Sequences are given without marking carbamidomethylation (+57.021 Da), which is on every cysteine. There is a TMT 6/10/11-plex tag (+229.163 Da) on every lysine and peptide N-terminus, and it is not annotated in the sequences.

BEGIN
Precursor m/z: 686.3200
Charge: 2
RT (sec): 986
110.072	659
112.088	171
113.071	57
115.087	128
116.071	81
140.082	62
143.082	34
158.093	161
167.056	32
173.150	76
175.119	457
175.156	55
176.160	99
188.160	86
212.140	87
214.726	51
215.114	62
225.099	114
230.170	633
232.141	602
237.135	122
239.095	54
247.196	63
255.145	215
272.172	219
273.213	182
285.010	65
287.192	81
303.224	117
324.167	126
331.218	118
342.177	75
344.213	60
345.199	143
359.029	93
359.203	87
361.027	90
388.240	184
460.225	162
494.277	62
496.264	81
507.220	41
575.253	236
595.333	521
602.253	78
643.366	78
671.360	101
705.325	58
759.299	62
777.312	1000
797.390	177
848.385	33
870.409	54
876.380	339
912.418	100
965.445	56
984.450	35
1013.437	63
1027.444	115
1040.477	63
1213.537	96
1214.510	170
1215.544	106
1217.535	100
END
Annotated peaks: 110.072 [immonium H], 112.088 [immonium R-NH3], 158.093 [y1-NH3], 175.119 [y1], 225.099 [internal HS], 230.170 [intact tag], 237.135 [internal VH], 255.145 [y2-NH3], 272.172 [y2], 324.167 [internal VHS], 342.177 [y3-NH3], 345.199 [b1], 359.203 [y3], 460.225 [b2], 496.264 [y4], 507.220 [b7^2], 575.253 [b3], 595.333 [y5], 759.299 [b5-H2O], 777.312 [b5], 797.390 [y7], 848.385 [a6], 876.380 [b6], 912.418 [y8], 1013.437 [b7], 1027.444 [y9]
Candidates:
1. DDDSDVHSPR (confidence 99%)
Elemental formula: C52[13C]4H87N16[15N]O23 | Theoretical neutral mass: 1370.6265 Da | Precursor mass error: -0.8 ppm | Bond coverage: 8 of 9 | From protein: Sorbin and SH3 domain-containing protein 1 (Sorbs1, Q62417) | Location: 243-252 | Species: Mus musculus | Residues the ladder does not order: S4-D5

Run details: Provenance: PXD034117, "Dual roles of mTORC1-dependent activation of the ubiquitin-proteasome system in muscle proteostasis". The sample derives from Mus musculus. Recorded for this sample: material: skeletal muscle. Proteolytic enzyme: trypsin. Note that the instrument was Q Exactive HF.